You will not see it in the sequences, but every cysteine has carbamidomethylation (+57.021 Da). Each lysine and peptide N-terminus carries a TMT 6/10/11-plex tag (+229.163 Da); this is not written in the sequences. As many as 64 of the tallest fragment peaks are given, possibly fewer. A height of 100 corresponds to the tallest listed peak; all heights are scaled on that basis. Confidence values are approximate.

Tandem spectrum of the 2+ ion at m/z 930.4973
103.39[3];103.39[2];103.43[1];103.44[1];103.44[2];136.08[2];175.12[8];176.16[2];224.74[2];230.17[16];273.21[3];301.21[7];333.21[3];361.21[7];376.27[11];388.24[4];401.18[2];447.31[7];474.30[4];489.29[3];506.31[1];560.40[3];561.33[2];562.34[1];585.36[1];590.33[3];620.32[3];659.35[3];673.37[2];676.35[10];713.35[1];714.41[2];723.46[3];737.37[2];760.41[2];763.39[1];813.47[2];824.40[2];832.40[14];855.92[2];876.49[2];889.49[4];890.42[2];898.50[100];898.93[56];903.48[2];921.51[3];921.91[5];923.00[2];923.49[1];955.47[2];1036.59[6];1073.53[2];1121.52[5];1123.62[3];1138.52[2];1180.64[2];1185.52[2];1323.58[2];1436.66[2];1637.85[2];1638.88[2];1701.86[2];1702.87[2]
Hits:
- ASTTM(ox)SPSEYLAK, probability 99%
Elemental formula: C75[13C]8H136N16[15N]2O27S | Error: +2.6 ppm | Bonds covered: 10 of 12
Identified fragments: [(136.08, "immonium Y"), (230.17, "whole tag"), (273.21, "a1"), (301.21, "b1"), (376.27, "y1"), (388.24, "b2"), (447.31, "y2"), (489.29, "b3"), (560.40, "y3"), (562.34, "a4"), (590.33, "b4"), (673.37, "b5-CH4SO"), (723.46, "y4"), (737.37, "b5"), (760.41, "b6-CH4SO"), (824.40, "b6"), (898.50, "prec-CH4SO²⁺"), (1036.59, "y7"), (1073.53, "b9-CH4SO"), (1123.62, "y8")]
Apparently also in the isolation window: MLSDSM(ox)YEAAVNER [z=2] - y1 175.12, b2 474.30, b3 561.33, y6 659.35, b4 676.35, b5 763.39, y10 1185.52

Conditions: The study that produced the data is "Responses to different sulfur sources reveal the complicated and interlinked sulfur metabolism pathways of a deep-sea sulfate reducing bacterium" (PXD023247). The sample was prepared from Oceanidesulfovibrio marinus. Recorded for this sample: run type: fraction series; strain: CS1; material: cells. Digestion of the proteins employed trypsin. MS/MS on Q Exactive Plus, fragmentation by HCD.